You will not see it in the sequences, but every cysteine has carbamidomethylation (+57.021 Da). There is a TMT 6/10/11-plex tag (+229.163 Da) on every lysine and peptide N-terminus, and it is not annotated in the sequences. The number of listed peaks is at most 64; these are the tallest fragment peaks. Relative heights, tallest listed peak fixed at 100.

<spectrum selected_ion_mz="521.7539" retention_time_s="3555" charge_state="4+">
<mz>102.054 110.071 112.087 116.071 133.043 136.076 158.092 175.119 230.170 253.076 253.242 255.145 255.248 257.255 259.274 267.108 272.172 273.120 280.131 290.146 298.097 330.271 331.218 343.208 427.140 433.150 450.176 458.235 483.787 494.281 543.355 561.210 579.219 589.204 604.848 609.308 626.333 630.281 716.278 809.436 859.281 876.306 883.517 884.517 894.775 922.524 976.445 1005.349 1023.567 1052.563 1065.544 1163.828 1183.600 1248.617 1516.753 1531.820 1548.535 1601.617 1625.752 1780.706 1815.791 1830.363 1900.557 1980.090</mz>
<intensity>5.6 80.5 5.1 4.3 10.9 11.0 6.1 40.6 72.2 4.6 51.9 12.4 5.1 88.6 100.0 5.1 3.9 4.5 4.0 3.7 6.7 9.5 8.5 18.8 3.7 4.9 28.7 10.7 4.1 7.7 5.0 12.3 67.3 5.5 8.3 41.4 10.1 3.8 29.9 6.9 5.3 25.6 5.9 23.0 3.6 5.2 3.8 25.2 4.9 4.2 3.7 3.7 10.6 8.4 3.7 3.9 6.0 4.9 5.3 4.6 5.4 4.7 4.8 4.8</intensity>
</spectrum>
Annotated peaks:
110.071 → Imm-H
230.170 → tag ion
579.219 → y4
609.308 → b3
175.119 → y1
716.278 → y5
450.176 → y3
876.306 → y6
1005.349 → y7
561.210 → y4-H2O
136.076 → Imm-Y
133.043 → Imm-C(cam)
331.218 → b1
604.848 → b6++
494.281 → b2
298.097 → internal-CH
158.092 → y1-NH3
102.054 → Imm-E
859.281 → y6-NH3
267.108 → internal-HE
112.087 → Imm-R-NH3
433.150 → y3-NH3
273.120 → y2-NH3
483.787 → b4++
427.140 → internal-ECH
290.146 → y2
Proposed peptide: TYDKLECHECDR
Estimated probability: 0.99
Modifications: only the fixed ones
Chemical formula: C81[13C]8H140N22[15N]2O29S2
Backbone bonds with an ion: 11 of 11
Protein's organism: Mytilus galloprovincialis
Peptide ends: one end was not made by the enzyme

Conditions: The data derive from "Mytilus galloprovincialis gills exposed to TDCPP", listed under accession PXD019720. This sample is of Mytilus galloprovincialis origin. Peptides were produced with trypsin as the protease. Recorded on LTQ Orbitrap Elite.